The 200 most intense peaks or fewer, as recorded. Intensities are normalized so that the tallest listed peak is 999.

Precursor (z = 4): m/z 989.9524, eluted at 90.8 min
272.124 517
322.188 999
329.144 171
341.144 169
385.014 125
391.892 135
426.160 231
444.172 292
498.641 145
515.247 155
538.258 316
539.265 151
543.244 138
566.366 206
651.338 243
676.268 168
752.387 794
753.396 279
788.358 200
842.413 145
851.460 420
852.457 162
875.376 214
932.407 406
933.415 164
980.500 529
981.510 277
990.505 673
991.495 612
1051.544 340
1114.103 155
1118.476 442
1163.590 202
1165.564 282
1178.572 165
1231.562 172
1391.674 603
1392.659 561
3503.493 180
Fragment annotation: y2 +FR 322.188, y4 +TD 538.258, y5 +L 651.338, y6 +T 752.387, y7 +V 851.460, y8 +E 980.500, y9 +A 1051.544, y10 +N 1165.564, y12 +PE 1391.674, b3 +DGV 272.124, b4 +G 329.144, b5 +D 444.172, b6 +V 543.244, b5-H2O 426.160, b32-NH3 3503.493, a6 515.247, int PEN 341.144, y4 iso1 539.265, y6 iso1 753.396, y7 iso1 852.457, y8 iso1 981.510
Match: DGVGDVC[Carbamidomethyl]QDDFDADKVVDKIDVC[Carbamidomethyl]PENAEVTLTDFR
Est. probability: 0.90
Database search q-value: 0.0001
Source protein: Cartilage oligomeric matrix protein (COMP, P49747)
Observed mass: 3955.780 Da
Order not shown by the fragments: D1-V3, C7-C23, P24-E25, T32-D33, F34-R35

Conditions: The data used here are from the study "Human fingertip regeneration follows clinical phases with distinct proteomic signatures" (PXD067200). Sample organism: Homo sapiens. Sample conditions: material: wound fluid; clinical group: fingertip amputation wound; treatment: silicone finger cap. The peptides come from proteins digested with trypsin. Mass spectrometer used: Q Exactive HF.